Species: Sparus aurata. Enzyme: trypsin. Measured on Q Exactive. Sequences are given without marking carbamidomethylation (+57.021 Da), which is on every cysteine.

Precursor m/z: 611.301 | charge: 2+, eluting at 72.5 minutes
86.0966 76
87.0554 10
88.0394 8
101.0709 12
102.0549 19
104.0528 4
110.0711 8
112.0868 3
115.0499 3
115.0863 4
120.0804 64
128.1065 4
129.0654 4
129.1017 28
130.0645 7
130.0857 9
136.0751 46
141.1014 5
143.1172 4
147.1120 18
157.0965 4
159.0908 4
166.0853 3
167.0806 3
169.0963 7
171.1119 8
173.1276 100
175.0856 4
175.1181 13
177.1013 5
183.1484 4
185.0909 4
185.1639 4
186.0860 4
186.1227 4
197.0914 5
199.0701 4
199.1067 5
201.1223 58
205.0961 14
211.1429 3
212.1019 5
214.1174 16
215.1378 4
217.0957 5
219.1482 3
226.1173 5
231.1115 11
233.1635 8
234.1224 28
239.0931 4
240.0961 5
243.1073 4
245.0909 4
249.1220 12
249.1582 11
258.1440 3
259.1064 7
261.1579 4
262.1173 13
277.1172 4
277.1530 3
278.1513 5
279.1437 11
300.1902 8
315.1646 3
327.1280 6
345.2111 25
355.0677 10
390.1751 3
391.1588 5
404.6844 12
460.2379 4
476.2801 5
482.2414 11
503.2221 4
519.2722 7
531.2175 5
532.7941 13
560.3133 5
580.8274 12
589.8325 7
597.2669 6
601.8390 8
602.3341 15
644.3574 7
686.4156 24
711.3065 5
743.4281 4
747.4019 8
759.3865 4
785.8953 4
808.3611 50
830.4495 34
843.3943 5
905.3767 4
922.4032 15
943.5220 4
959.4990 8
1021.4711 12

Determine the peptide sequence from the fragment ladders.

Precursor at m/z 611.301 and 2+, hence neutral mass 1220.587 Da.

y ladder, starting at 19.018 for water plus a proton, read from the C-terminus:
y1 147.1120: +128.0942 = K
y2 278.1513: +131.0393 = M
y4 482.2414: +204.0901 = a gap, perhaps F + G
y5 597.2669: +115.0255 = D
y6 711.3065: +114.0396 = N
y7 808.3611: +97.0546 = P
y8 922.4032: +114.0421 = N
y9 1021.4711: +99.0679 = V
Taking the last y ion from MH+ leaves 200.12 = a gap, perhaps L/I + S, or T + V

b ions in order from the N-terminus, measured from a proton (1.007):
b2 201.1223: +200.1150 = a gap, perhaps L/I + S, or T + V
b3 300.1902: +99.0679 = V

Partial sequence: <gap 200.1150>VNPND<gap 204.0901>MK.

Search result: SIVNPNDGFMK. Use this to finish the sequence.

SI accounts for the 200.1150 gap (calc. 200.116).
GF accounts for the 204.0901 gap (calc. 204.090).
Calculated mass 1220.586 Da; observed 1220.587 Da.

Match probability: 99%
Ions assigned:
ion	m/z
imm(L/I)	86.0966
imm(N)	87.0554
imm(D)	88.0394
imm(M)	104.0528
imm(F)	120.0804
y1-H2O	129.1017
y1-NH3	130.0857
y1	147.1120
a2	173.1276
int GF-CO	177.1013
int VN-CO	186.1227
b2	201.1223
int GF	205.0961
int NP	212.1019
int VN	214.1174
y2	278.1513
b3	300.1902
int PND	327.1280
y7++	404.6844
y4	482.2414
int PNDGF	531.2175
y5	597.2669
y6	711.3065
y7	808.3611
y8-NH3	905.3767
y8	922.4032
y9	1021.4711